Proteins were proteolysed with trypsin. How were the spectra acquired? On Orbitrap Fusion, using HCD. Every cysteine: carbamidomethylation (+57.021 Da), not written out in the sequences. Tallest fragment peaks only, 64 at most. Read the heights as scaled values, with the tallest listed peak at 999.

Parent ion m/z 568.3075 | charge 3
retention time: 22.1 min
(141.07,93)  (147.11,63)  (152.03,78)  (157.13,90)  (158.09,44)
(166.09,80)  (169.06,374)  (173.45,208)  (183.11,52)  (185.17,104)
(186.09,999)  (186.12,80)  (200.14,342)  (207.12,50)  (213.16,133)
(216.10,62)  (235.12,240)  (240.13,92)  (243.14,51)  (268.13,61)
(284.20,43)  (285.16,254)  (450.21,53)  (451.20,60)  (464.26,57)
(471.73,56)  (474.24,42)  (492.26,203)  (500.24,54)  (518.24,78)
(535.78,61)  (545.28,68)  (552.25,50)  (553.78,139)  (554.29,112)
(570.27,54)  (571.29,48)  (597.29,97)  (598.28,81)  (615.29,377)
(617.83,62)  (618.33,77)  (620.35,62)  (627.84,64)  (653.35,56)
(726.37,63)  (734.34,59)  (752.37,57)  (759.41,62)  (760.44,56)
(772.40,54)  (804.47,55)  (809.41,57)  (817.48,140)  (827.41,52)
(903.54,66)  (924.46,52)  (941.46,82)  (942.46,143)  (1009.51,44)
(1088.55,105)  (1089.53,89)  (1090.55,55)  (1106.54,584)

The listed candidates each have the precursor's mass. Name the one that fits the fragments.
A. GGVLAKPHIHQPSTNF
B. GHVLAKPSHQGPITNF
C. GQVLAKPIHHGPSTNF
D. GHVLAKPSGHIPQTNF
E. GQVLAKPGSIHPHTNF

E = GQVLAKPGSIHPHTNF. Matched b and y ions by option: 3 for A, 2 for B, 8 for C, 1 for D and 10 for E.

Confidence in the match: 0.99
Identified fragments:
- 158.09: a2
- 166.09: y1
- 169.06: b2-NH3
- 185.17: internal-VL-CO
- 186.09: b2
- 200.14: internal-AK
- 207.12: internal-HP-CO
- 213.16: internal-VL
- 216.10: internal-TN
- 235.12: internal-HP
- 268.13: b3-NH3
- 284.20: internal-VLA
- 285.16: b3
- 450.21: internal-PHTN
- 492.26: internal-PGSIH
- 518.24: y4
- 553.78: y10++
- 597.29: y5-H2O
- 615.29: y5
- 617.83: y11++
- 653.35: y12++
- 734.34: y6-H2O
- 752.37: y6
- 759.41: y14++
- 1009.51: y9
- 1088.55: y10-H2O
- 1089.53: y10-NH3
- 1106.54: y10